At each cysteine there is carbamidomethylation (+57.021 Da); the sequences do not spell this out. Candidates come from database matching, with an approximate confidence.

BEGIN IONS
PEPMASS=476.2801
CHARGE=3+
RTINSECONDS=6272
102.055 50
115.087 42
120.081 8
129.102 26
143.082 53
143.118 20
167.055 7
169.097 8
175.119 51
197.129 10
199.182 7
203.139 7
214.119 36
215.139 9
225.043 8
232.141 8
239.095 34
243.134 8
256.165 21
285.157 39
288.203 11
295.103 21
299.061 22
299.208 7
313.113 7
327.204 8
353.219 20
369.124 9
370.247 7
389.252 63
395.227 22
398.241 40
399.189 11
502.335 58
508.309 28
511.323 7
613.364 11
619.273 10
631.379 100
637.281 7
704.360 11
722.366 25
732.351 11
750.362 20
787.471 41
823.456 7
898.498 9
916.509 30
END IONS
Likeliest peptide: AAAALIEGVELTLR (prob. 99%)
Formula: C63H111N17O20
Calculated monoisotopic mass: 1425.8191 Da
Protein's organism: Paracoccus denitrificans
Neutral mass: 1425.818 Da
What each peak is:
y1: 175.119
y2: 288.203
y3: 389.252
y4: 502.335
y5: 631.379
y7: 787.471
y8: 916.509
b2: 143.082
b3: 214.119
b4: 285.157
b5: 398.241
b6: 511.323
y5-H2O: 613.364
y8-H2O: 898.498
a2: 115.087
a5: 370.247
int(LT-H2O): 197.129
int(LT): 215.139
int(IE): 243.134
int(AAL): 256.165
int(AAAL): 327.204
E immonium: 102.055

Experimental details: The biological source of the sample is Paracoccus denitrificans PD1222. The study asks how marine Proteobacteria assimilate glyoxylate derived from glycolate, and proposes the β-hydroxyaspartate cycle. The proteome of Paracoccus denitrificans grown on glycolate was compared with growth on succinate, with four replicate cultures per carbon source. The protein sample was treated with trypsin for digestion. The instrument in this experiment was Q Exactive.